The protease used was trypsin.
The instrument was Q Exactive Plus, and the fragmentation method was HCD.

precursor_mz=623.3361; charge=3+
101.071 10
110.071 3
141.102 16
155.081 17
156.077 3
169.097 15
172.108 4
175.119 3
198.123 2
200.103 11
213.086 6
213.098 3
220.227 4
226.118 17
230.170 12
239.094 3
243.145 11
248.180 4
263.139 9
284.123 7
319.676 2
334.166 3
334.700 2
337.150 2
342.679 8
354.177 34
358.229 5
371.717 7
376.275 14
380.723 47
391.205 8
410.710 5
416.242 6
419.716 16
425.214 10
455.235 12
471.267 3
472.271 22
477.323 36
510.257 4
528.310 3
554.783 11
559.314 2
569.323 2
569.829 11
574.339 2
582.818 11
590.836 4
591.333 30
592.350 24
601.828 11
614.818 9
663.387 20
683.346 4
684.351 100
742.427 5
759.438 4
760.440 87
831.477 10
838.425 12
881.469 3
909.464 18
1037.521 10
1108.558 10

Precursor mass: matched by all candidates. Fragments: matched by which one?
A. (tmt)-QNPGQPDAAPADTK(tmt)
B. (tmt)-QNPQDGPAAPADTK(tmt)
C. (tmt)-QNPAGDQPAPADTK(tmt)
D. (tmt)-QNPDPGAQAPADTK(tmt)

Answer D: (tmt)-QNPDPGAQAPADTK(tmt).

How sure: 0.99
Fragment ions: 101.071 [imm. Q], 141.102 [AP-28 internal], 155.081 [PG internal], 169.097 [AP internal], 172.108 [AQ-28 internal], 200.103 [AQ internal], 213.086 [PD internal], 226.118 [PGA internal], 230.170 [cleaved tag], 284.123 [PAD internal], 354.177 [PGAQ internal], 358.229 [b1], 371.717 [y5-18(2+)], 376.275 [y1], 380.723 [y5(2+)], 416.242 [y6(2+)], 425.214 [PGAQA internal], 471.267 [y7-18(2+)], 472.271 [b2], 477.323 [y2], 569.323 [b3], 574.339 [y3-18], 592.350 [y3], 663.387 [y4], 684.351 [b4], 742.427 [y5-18], 760.440 [y5], 831.477 [y6], 838.425 [b6], 881.469 [a7], 909.464 [b7], 1037.521 [b8], 1108.558 [b9]